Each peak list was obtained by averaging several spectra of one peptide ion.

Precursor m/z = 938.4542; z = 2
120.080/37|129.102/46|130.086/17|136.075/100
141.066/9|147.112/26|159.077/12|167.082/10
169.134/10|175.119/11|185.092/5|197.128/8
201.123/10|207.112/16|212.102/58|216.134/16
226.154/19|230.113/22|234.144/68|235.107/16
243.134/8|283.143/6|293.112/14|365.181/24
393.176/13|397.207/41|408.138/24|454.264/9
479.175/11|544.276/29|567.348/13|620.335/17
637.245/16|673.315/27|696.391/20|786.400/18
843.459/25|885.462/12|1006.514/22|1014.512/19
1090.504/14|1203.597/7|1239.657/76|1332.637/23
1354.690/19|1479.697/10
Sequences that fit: {"ASAYEDPKEVIEFYSK": 0.99}
Molecular formula: C86H126N18O29; Calculated mass: 1874.8938 Da; Matched intensity: 90%; Source protein: Trigger factor (tig, P0A850); Residues the ladder does not order: A1-S2, P7-K8
Assigned peaks: 147.112 -> y(1), 234.144 -> y(2), 397.207 -> y(3), 544.276 -> y(4), 673.315 -> y(5), 786.400 -> y(6), 885.462 -> y(7), 1014.512 -> y(8), 1239.657 -> y(10), 620.335 -> y(10)++, 1354.690 -> y(11), 159.077 -> b(2), 230.113 -> b(3), 393.176 -> b(4), 637.245 -> b(6), 1090.504 -> b(10), 1203.597 -> b(11), 1332.637 -> b(12), 1479.697 -> b(13), 129.102 -> y(1)-H2O, 130.086 -> y(1)-NH3, 216.134 -> y(2)-H2O, 141.066 -> b(2)-H2O, 212.102 -> b(3)-H2O, 365.181 -> a(4), 207.112 -> int(AY-CO), 226.154 -> int(PK), 235.107 -> int(AY), 243.134 -> int(IE), 293.112 -> int(YE), 408.138 -> int(YED), 454.264 -> int(PKEV), 479.175 -> int(AYED), 567.348 -> int(PKEVI), 696.391 -> int(PKEVIE), 120.080 -> imm. F, 136.075 -> imm. Y

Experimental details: The sample was obtained from Escherichia coli. Spectra were acquired by HCD fragmentation.